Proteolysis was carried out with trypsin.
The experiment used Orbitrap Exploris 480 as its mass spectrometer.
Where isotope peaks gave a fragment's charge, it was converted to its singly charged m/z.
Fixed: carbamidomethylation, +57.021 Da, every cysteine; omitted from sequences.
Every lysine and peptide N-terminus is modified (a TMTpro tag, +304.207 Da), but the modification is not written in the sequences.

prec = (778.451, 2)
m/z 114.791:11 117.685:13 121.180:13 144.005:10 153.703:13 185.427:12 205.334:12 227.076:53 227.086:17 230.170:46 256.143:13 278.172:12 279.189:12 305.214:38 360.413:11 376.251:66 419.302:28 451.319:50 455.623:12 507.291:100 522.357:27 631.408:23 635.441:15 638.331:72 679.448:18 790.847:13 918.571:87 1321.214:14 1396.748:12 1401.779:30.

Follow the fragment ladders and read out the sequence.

Taking the precursor at m/z 778.451 with its charge of 2+, we get a neutral mass of 1554.887 Da.

y ladder, starting at 19.018 for water plus a proton, read from the C-terminus:
y1 451.319: +432.301 = K(+304.21)
y2 522.357: +71.038 = A
y3 635.441: +113.084 = L/I
y5 918.571: +283.130 = possibly P + W
From: last y ion; to: whole peptide (MH+); difference: 637.32 = possibly M(+15.99) + W, after taking off the terminal +304.21

b ladder, starting at 1.007 for a proton, read from the N-terminus:
b1 376.251: +375.244 = A with the terminal +304.21
b2 507.291: +131.040 = M
b3 638.331: +131.040 = M

From these steps alone: AMM[283.130 Da]LAK. I and L are not distinguished.

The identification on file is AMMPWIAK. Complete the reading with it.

The gap of 283.130 is PW, calculated 283.132.
Peptide mass: 1554.891 Da (calculated).

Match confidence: firm, 99%
Marked peaks: 507.291 b2; 918.571 y5; 638.331 b3; 376.251 b1; 451.319 y1; 305.214 intact tag; 522.357 y2; 635.441 y3